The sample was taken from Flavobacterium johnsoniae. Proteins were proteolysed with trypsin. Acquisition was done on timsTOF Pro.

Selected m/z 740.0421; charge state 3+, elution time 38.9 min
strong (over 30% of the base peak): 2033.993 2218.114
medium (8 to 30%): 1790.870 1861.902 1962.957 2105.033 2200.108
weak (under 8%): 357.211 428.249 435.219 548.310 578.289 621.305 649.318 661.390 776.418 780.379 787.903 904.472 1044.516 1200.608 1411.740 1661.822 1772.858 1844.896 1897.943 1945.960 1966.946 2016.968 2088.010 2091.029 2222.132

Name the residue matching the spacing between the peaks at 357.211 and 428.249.
Gap 71.038: alanine (A), residue mass 71.037.

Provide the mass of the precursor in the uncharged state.
The m/z less the proton mass (1.00728), all multiplied by 3, is 2217.104 Da.

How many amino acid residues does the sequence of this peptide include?
Number of residues: 20.

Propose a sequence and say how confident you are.
LAATAESYKQHNQDLINSSK, secure, 99%

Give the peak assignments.
357.211 (b4) | 428.249 (b5) | 435.219 (y4) | 548.310 (y5) | 578.289 (y10++) | 649.318 (b12-NH3++) | 661.390 (y6) | 776.418 (y7) | 787.903 (y13++) | 904.472 (y8) | 1044.516 (y19-NH3++) | 1200.608 (b11) | 1411.740 (y12) | 1661.822 (y14) | 1772.858 (y15-H2O) | 1790.870 (y15) | 1844.896 (y16-NH3) | 1861.902 (y16) | 1897.943 (b17) | 1945.960 (y17-NH3) | 1962.957 (y17) | 1966.946 (b18-H2O) | 2016.968 (y18-NH3) | 2033.993 (y18) | 2088.010 (y19-NH3) | 2105.033 (y19) | 2218.114 (p)

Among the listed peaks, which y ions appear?
y4, y5, y6, y7, y8, y10, y12, y13, y14, y15, y16, y17, y18 and y19.